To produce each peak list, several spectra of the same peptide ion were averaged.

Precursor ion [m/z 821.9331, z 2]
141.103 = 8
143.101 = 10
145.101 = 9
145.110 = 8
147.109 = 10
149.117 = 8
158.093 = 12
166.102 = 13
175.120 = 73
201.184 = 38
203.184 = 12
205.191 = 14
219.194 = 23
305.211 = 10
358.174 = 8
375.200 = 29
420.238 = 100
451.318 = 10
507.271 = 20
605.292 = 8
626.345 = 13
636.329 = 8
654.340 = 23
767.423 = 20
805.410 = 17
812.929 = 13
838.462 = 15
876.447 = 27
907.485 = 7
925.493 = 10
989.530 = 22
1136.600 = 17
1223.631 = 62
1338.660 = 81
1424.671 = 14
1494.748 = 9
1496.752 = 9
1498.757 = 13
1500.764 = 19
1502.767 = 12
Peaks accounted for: 158.093 = y1-NH3 | 175.120 = y1 | 305.211 = whole tag | 358.174 = y3-NH3 | 375.200 = y3 | 420.238 = b1 | 507.271 = b2 | 605.292 = y5 | 626.345 = a3 | 636.329 = b3-H2O | 654.340 = b3 | 767.423 = b4 | 805.410 = y7 | 812.929 = p-H2O++ | 838.462 = b5 | 876.447 = y8 | 907.485 = b6-H2O | 925.493 = b6 | 989.530 = y9 | 1136.600 = y10 | 1223.631 = y11
Top hit: [iTRAQ8plex]-DSFLASLTEAER
Estimated confidence: 99%
Modifications: an iTRAQ 8-plex tag on the N-terminus | Calculated monoisotopic mass: 1641.8517 Da | Protein's organism: Escherichia coli | Order not shown by the fragments: T8-E9, A10-E11

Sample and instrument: Organism: Escherichia coli. Acquired with HCD fragmentation.